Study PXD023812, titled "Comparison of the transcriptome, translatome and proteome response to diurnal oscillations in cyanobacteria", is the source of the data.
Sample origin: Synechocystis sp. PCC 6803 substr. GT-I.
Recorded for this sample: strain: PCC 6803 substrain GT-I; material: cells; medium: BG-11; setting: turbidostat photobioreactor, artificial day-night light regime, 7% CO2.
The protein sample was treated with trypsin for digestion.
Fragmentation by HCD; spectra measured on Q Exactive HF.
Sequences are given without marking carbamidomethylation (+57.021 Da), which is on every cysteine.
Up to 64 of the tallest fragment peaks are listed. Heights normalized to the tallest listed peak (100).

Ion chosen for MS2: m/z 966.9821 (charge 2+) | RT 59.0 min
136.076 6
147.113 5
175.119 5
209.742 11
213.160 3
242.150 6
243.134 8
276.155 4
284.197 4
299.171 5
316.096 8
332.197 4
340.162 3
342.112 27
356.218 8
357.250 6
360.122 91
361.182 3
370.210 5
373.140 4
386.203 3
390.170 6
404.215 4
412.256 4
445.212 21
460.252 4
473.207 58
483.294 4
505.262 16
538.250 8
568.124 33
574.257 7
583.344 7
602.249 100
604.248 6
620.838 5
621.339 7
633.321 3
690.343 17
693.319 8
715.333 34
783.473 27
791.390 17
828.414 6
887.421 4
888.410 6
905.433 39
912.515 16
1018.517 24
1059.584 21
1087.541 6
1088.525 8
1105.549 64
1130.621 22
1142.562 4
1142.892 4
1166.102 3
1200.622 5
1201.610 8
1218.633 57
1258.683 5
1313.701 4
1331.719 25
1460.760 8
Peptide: (pyro)-QTM(ox)LEILSLNTGQTQEK
Certainty: secure, 99%
Other contenders: n/a
Calculated monoisotopic mass: 1931.9510 Da
Precursor error: -0.7 ppm
Bond coverage: 14 of 16
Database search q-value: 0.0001
Protein match: Putative ATP-dependent Clp protease proteolytic subunit-like (clpR, P74466)
Measured neutral mass: 1931.950 Da
Interpreted peaks:
- 147.113: y1
- 243.134: internal LE
- 276.155: y2
- 342.112: b3-H2O
- 356.218: internal LEI
- 360.122: b3
- 386.203: y3-H2O
- 390.170: internal M(ox)LE
- 404.215: y3
- 445.212: a4
- 473.207: b4
- 505.262: y4
- 538.250: b5-CH4SO
- 574.257: a5
- 602.249: b5
- 633.321: y5
- 690.343: y6
- 715.333: b6
- 791.390: y7
- 828.414: b7
- 887.421: y8-H2O
- 888.410: y8-NH3
- 905.433: y8
- 1018.517: y9
- 1087.541: y10-H2O
- 1088.525: y10-NH3
- 1105.549: y10
- 1200.622: y11-H2O
- 1201.610: y11-NH3
- 1218.633: y11
- 1313.701: y12-H2O
- 1331.719: y12
- 1460.760: y13